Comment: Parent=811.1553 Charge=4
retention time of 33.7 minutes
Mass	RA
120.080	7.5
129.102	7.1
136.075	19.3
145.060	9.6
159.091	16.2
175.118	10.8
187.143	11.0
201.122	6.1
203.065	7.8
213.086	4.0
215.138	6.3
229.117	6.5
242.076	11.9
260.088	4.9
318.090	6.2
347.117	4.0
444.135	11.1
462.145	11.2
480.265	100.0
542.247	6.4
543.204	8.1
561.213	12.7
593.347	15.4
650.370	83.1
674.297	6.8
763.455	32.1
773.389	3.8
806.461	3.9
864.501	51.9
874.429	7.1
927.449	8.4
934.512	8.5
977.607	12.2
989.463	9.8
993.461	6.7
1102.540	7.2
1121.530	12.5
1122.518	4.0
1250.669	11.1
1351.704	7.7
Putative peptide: GSDSDVIYRQPDTLDVETGDTLTIGIPAHR
Certainty: very high, 99%
Mods: none
Error: +0.7 ppm
Intensity explained: 78%
Bond coverage: 13 of 29
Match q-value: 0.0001
Measured neutral mass: 3240.592 Da
Order not fixed by the main ion series: G1-S2, Y8-R9, Q10-L22, P27-H29
Annotation: [(480.265, "y4"), (650.370, "y6"), (864.501, "y8"), (763.455, "y7"), (136.075, "Imm-Y"), (593.347, "y5"), (561.213, "b6"), (242.076, "b3-H2O"), (462.145, "b5"), (444.135, "b5-H2O"), (187.143, "int(TL-CO)"), (175.118, "y1"), (145.060, "b2"), (543.204, "b6-H2O"), (203.065, "int(SD)"), (674.297, "b7"), (993.461, "b9"), (229.117, "int(LD)"), (542.247, "int(PDTLD)"), (215.138, "int(TL)"), (318.090, "int(DSD)"), (201.122, "int(LD-CO)"), (260.088, "b3"), (347.117, "b4"), (213.086, "int(PD)")]

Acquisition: The sample material stems from Vibrio cholerae O1 biovar El Tor str. N16961. Experimental condition: material: cell lysate immunoprecipitate; genotype: wild type with SPA-tagged vcdP over-expression plasmid; treatment: anti-FLAG pull-down; medium: LB; time: mid-log phase. The enzyme used for digestion was trypsin. Spectra from Q Exactive Plus, fragmentation method HCD.